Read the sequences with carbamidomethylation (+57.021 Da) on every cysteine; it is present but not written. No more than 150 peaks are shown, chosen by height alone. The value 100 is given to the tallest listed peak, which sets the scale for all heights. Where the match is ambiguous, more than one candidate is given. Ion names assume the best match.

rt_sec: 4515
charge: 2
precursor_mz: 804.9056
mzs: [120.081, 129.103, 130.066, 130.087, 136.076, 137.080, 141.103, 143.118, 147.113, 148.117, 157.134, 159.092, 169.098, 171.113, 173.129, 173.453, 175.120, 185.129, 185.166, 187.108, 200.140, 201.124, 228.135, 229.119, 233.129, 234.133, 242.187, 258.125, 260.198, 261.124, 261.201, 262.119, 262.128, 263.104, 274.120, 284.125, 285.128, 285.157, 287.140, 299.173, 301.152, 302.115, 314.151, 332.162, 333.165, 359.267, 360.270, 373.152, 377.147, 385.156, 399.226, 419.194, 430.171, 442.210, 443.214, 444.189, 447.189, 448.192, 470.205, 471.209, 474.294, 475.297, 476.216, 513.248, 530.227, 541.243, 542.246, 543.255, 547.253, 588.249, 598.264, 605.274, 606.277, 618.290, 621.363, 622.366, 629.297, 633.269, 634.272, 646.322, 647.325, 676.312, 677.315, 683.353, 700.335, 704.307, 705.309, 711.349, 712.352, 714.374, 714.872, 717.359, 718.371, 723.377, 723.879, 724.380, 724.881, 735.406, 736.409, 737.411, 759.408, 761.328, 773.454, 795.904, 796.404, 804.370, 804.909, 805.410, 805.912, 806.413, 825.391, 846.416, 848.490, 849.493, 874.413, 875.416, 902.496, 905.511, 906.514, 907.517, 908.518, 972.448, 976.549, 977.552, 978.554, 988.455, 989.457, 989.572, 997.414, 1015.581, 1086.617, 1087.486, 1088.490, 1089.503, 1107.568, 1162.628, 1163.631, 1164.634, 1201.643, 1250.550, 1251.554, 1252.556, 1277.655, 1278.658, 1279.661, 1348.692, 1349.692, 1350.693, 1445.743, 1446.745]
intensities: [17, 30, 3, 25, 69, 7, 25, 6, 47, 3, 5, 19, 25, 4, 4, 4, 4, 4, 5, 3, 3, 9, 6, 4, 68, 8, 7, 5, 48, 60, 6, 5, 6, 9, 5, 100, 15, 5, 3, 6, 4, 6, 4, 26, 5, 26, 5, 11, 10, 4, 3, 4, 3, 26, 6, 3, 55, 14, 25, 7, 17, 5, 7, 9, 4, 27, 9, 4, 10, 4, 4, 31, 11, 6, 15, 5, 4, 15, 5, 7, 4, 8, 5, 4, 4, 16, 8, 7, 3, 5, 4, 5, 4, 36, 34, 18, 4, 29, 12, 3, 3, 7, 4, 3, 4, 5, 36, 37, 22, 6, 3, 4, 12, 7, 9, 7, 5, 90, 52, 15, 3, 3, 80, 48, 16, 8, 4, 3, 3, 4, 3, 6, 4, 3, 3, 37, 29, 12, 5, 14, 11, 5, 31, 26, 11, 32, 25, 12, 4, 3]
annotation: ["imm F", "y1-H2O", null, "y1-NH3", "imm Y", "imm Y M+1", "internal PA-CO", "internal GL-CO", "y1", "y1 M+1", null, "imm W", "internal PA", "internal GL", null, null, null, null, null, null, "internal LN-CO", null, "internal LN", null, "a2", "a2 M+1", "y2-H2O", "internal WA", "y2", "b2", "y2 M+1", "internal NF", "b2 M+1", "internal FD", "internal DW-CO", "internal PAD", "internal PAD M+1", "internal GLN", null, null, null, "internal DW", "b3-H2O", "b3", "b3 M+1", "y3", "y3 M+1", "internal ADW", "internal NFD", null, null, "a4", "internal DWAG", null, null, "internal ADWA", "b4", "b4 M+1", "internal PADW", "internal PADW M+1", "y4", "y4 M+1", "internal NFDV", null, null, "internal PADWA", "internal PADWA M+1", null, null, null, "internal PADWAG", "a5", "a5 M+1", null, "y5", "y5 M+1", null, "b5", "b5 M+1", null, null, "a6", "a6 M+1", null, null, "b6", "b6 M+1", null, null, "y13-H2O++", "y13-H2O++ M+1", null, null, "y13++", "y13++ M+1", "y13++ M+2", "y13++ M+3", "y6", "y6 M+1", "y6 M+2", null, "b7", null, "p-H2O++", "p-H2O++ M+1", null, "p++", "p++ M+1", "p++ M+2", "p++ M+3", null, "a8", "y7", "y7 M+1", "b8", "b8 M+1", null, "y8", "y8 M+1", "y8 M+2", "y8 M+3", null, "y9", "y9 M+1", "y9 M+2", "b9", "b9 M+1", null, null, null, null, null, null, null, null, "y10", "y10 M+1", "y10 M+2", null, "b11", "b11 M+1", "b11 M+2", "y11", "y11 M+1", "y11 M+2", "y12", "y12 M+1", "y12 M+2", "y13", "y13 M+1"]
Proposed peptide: YPADWAGLNFDVLK (near certain)
Mods: none | Elemental formula: C77H109N17O21 | Calculated monoisotopic mass: 1607.7984 Da | Precursor mass error: -1.1 ppm | Order taken from the database: none

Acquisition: The sample: organism: mouse cecal microbiota; treatment: 100% U-13C glucose labelling; medium: deoxygenated M9 medium with 0.3 g/L sodium thioglycolate; setting: anaerobic incubation. Protein digestion was performed with trypsin. Instrument used: Orbitrap Fusion Lumos. Fragmentation used: HCD.